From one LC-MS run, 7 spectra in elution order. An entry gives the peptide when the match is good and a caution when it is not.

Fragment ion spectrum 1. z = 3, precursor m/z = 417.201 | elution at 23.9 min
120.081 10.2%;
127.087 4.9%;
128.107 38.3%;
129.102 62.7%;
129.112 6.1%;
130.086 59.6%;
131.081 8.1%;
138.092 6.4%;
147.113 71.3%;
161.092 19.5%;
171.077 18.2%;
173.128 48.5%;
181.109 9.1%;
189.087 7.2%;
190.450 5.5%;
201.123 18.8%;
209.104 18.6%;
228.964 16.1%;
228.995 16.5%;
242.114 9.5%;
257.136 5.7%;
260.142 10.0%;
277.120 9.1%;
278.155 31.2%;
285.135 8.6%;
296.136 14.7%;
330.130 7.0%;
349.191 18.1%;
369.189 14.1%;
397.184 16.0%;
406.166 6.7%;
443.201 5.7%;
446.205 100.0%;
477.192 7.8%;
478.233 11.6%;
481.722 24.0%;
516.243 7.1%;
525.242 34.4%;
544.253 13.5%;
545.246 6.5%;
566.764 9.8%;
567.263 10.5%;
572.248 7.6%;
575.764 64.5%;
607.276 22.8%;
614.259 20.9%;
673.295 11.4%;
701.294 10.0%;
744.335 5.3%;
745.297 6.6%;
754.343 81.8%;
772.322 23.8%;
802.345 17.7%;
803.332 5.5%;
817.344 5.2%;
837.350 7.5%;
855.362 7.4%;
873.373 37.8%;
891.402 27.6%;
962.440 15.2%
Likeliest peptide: VTSAHFEEAMK 0.99
Modifications: none
Matched peaks:
* 147.113 = y1
* 278.155 = y2
* 349.191 = y3
* 478.233 = y4
* 607.276 = y5
* 754.343 = y6
* 891.402 = y7
* 446.205 = y7^2
* 962.440 = y8
* 481.722 = y8^2
* 525.242 = y9^2
* 575.764 = y10^2
* 201.123 = b2
* 129.102 = y1-H2O
* 130.086 = y1-NH3
* 260.142 = y2-H2O
* 566.764 = y10-H2O^2
* 173.128 = a2
* 161.092 = TS-CO internal
* 171.077 = TS-H2O internal
* 181.109 = AH-CO internal
* 189.087 = TS internal
* 209.104 = AH internal
* 277.120 = FE internal
* 285.135 = HF internal
* 296.136 = SAH internal
* 330.130 = EEA internal
* 397.184 = TSAH internal
* 443.201 = SAHF internal
* 120.081 = immonium F
* 567.263 = y10-H2O^2 13C

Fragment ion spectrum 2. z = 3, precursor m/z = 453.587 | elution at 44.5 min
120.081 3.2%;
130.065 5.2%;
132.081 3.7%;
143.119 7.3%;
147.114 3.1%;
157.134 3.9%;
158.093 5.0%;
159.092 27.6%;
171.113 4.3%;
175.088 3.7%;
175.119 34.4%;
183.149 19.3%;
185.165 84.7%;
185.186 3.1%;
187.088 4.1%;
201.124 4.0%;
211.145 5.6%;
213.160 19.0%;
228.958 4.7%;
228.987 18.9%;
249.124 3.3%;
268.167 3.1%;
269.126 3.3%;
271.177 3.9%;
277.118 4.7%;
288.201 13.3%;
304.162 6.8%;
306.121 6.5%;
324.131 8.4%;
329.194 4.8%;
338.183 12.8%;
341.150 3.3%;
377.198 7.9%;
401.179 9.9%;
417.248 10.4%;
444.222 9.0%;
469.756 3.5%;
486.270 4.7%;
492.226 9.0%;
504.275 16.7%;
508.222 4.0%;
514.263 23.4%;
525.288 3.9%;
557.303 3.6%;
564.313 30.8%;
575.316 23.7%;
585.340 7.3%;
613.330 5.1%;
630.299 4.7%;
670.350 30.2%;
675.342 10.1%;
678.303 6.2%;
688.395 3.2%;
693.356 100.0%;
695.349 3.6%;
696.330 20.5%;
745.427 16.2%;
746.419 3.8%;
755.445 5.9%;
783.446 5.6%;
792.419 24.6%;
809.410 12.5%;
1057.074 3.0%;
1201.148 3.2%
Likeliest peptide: RDELVGLASEIR selected as M+1 0.99
Modifications: none
Matched peaks:
* 175.119 = y1
* 288.201 = y2
* 417.248 = y3
* 504.275 = y4
* 575.316 = y5
* 688.395 = y6
* 745.427 = y7
* 401.179 = b3
* 514.263 = b4
* 613.330 = b5
* 670.350 = b6
* 783.446 = b7
* 158.093 = y1-NH3
* 271.177 = y2-NH3
* 486.270 = y4-H2O
* 557.303 = y5-H2O
* 249.124 = b4-NH3^2
* 585.340 = a5
* 755.445 = a7

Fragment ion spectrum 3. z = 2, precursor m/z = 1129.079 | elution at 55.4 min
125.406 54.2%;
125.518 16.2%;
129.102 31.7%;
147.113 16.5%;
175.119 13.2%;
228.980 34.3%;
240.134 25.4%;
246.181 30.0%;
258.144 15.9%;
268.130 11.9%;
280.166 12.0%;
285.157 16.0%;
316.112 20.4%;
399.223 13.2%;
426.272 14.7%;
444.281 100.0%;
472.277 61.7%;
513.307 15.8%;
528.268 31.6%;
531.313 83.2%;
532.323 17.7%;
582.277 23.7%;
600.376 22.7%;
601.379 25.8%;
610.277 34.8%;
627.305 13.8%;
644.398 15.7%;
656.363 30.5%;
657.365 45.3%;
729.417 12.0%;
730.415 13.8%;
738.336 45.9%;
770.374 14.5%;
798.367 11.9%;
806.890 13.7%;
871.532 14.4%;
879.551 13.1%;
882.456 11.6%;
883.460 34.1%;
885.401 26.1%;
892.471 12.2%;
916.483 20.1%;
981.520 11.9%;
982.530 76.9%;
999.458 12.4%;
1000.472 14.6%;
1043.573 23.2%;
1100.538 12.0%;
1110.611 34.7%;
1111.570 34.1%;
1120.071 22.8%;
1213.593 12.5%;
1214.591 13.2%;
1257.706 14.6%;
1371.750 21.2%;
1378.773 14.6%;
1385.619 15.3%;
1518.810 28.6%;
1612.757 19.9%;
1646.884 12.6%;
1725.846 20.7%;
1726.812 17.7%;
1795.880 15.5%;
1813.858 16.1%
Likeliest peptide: GLNMGHQFNTLGN(+0.98)NLISPTVK selected as M+1 0.90
Modifications: deamidation on N13
Matched peaks:
* 147.113 = y1
* 246.181 = y2
* 444.281 = y4
* 531.313 = y5
* 644.398 = y6
* 871.532 = y8
* 1043.573 = y10
* 1257.706 = y12
* 1371.750 = y13
* 1518.810 = y14
* 1646.884 = y15
* 892.471 = y16^2
* 285.157 = b3
* 610.277 = b6
* 738.336 = b7
* 885.401 = b8
* 999.458 = b9
* 1213.593 = b11
* 1385.619 = b13
* 1612.757 = b15
* 806.890 = b15^2
* 1725.846 = b16
* 129.102 = y1-H2O
* 426.272 = y4-H2O
* 513.307 = y5-H2O
* 883.460 = y16-H2O^2
* 268.130 = b3-NH3
* 798.367 = b15-NH3^2
* 1120.071 = p-NH3^2
* 399.223 = ISPT internal
* 1214.591 = b11 13C

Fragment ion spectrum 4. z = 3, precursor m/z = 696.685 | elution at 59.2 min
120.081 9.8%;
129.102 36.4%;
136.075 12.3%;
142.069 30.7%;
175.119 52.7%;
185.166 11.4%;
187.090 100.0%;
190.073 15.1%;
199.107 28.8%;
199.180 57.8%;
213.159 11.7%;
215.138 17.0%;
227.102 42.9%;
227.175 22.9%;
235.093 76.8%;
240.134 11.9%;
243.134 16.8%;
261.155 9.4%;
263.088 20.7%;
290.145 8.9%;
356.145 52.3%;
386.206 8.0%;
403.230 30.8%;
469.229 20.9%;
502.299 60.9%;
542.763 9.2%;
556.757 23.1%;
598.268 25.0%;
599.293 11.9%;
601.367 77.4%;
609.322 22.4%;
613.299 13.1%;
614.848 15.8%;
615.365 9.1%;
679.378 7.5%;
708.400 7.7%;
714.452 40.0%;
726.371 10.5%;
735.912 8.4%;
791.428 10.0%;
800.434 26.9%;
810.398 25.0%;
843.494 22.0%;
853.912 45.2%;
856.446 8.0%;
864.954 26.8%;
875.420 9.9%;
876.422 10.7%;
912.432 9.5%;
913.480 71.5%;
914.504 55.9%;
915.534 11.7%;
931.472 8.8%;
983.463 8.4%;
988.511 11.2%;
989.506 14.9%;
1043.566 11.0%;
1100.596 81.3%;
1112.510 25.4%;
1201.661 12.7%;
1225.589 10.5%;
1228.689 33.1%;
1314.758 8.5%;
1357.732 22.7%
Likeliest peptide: MMPEELERGD(+14.02)AEIVVLDK 0.15; alternatively MMPEELERGDAEIVVLD(+14.02)K 0.10; alternatively MMPEELERGDAE(+14.02)IVVLDK 0.05; alternatively MMPEELER(+14.02)GDAEIVVLDK 0.05; alternatively none of these 0.65
Same sequence; the site is what is uncertain.
Matched peaks under the best match:
* 1228.689 = y11
* 614.848 = y11^2
* 1357.732 = y12
* 735.912 = y13^2
* 800.434 = y14^2
* 864.954 = y15^2
* 913.480 = y16^2
* 609.322 = y16^3
* 263.088 = b2
* 129.102 = y1-H2O
* 791.428 = y14-H2O^2
* 856.446 = y15-NH3^2
* 235.093 = a2
* 356.145 = PEE internal
* 469.229 = PEEL internal
* 598.268 = PEELE internal

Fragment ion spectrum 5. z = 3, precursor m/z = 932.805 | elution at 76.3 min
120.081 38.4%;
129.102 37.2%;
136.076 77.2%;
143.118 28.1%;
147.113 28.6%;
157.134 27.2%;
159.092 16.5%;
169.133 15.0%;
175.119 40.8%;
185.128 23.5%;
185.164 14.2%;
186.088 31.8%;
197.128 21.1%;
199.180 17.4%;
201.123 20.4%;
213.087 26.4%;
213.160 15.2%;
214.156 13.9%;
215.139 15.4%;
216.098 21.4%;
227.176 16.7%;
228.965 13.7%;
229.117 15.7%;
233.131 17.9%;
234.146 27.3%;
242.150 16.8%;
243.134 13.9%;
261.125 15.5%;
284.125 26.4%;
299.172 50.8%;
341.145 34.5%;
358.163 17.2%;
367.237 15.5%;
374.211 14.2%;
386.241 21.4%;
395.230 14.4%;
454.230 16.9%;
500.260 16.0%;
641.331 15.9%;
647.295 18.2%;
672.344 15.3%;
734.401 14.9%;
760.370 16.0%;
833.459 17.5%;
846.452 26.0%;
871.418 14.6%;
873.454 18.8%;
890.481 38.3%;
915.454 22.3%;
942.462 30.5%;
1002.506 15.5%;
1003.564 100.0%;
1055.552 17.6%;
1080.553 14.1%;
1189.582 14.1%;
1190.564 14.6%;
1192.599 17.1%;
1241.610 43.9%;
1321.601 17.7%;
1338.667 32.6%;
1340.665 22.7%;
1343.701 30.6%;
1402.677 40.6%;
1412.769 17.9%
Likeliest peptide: QGIILDYYITNVGDDLELIM(+15.99)SHTR selected as M+1 0.90
Modifications: oxidation on M20
Matched peaks:
* 175.119 = y1
* 500.260 = y4
* 647.295 = y5
* 760.370 = y6
* 873.454 = y7
* 1002.506 = y8
* 1402.677 = y12
* 915.454 = y16^2
* 1192.599 = y20^2
* 186.088 = b2
* 299.172 = b3
* 1338.667 = y12-CH4SO
* 395.230 = b4-NH3
* 358.163 = DLE internal
* 374.211 = LIM(+15.99) internal
* 136.076 = immonium Y

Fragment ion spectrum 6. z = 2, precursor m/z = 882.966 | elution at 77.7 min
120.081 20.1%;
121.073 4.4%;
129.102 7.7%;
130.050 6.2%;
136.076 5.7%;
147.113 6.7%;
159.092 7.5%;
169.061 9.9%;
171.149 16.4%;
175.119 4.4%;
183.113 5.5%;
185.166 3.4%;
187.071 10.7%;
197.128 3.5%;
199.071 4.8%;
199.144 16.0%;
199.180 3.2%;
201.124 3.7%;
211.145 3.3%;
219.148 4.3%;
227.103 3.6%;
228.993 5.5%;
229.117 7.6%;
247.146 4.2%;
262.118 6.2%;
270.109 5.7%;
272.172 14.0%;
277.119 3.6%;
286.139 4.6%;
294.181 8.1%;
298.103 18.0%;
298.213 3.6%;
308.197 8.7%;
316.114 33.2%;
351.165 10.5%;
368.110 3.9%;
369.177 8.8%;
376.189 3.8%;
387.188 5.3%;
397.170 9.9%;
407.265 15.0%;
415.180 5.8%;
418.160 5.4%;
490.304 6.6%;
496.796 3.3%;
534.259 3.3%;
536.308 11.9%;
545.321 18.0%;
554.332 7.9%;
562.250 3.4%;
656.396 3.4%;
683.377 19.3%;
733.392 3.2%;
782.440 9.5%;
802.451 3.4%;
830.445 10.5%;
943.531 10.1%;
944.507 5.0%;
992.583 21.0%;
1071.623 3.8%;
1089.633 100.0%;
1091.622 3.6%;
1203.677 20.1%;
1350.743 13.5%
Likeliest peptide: unknown

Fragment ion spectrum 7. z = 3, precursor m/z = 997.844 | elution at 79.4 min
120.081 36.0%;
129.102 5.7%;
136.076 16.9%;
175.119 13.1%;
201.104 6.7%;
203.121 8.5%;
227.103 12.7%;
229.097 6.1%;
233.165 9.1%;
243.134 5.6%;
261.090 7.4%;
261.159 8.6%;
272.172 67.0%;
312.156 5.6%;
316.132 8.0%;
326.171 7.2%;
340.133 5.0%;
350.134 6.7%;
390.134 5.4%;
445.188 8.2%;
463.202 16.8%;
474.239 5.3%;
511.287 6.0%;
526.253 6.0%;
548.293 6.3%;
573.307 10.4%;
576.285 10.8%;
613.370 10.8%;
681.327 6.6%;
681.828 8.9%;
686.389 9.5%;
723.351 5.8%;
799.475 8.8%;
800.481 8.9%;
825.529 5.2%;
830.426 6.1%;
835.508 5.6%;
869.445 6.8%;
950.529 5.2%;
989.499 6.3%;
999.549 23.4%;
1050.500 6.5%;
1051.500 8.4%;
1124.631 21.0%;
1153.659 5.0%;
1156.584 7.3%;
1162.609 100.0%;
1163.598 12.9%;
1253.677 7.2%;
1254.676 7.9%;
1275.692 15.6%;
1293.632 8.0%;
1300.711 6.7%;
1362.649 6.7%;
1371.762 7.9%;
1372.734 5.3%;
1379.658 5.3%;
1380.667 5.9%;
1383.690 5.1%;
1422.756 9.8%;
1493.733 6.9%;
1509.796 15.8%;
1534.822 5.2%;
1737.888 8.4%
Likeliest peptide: MVPGM(+15.99)LTNPYLEDFIEPEVLLVSDPR selected as M+1 0.35; alternatively MVP(+15.99)GMLTNPYLEDFIEPEVLLVSDPR selected as M+1 0.35; alternatively M(+15.99)VPGMLTNPYLEDFIEPEVLLVSDPR selected as M+1 0.15; alternatively none of these 0.15
Same sequence; the site is what is uncertain.
Matched peaks under the best match:
* 175.119 = y1
* 272.172 = y2
* 474.239 = y4
* 573.307 = y5
* 686.389 = y6
* 799.475 = y7
* 1124.631 = y10
* 1253.677 = y11
* 1380.667 = y24^2
* 1362.649 = b12
* 203.121 = a2
* 326.171 = PEV internal
* 120.081 = immonium F
* 136.076 = immonium Y
* 800.481 = y7 13C
* 1254.676 = y11 13C

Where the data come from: enzyme=trypsin. Mass spectrometer: Orbitrap Exploris 480. Fragmentation method: HCD.